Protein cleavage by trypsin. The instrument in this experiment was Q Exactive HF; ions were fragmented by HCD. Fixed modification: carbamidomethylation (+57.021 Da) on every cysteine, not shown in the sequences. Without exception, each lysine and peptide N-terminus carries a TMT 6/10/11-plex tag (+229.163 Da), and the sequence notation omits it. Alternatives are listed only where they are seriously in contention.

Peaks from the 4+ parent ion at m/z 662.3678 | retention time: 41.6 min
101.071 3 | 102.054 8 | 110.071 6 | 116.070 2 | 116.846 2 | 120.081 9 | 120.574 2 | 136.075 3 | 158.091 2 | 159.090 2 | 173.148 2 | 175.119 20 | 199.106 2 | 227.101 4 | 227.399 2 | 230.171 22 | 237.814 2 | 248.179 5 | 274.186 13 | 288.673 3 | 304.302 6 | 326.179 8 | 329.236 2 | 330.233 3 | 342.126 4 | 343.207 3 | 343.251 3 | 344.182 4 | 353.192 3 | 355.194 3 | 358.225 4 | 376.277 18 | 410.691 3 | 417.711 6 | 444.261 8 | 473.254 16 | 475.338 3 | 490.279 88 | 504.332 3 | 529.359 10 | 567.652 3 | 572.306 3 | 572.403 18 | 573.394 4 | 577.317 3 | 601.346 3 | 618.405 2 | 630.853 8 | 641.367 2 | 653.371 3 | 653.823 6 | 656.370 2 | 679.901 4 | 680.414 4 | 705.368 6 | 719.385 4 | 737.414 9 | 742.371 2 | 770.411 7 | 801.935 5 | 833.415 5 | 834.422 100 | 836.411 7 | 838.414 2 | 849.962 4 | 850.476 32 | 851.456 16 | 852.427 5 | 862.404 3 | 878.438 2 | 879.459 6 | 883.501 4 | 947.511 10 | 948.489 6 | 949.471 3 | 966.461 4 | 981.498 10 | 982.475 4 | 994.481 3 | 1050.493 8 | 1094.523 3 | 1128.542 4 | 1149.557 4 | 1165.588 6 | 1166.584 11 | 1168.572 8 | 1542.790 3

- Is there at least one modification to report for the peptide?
  The answer is yes: oxidation on M2.

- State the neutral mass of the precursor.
  2645.442 Da. Working: subtract the proton mass 1.00728 from the m/z, then multiply by 4.

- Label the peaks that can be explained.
  101.07 (immonium Q), 102.05 (immonium E), 159.09 (immonium W), 342.13 (internal PED), 343.25 (b1), 376.28 (y1), 475.34 (y2), 490.28 (b2), 529.36 (y5²⁺), 572.40 (y3), 577.32 (b3), 601.35 (internal DKQ), 679.90 (y7²⁺), 705.37 (b4), 737.41 (y8²⁺), 801.94 (y9²⁺), 834.42 (b5), 850.48 (y10²⁺), 883.50 (b6-CH4SO), 947.51 (b6)

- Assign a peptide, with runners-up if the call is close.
  LM[Oxidation]SQELPEDWDKQPVK
Probability correct: 0.99

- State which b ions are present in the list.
  b1, b2, b3, b4, b5 and b6.

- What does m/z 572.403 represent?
  Ion y3 is the peak at m/z 572.403: the last 3 residues (PVK), charge 1+.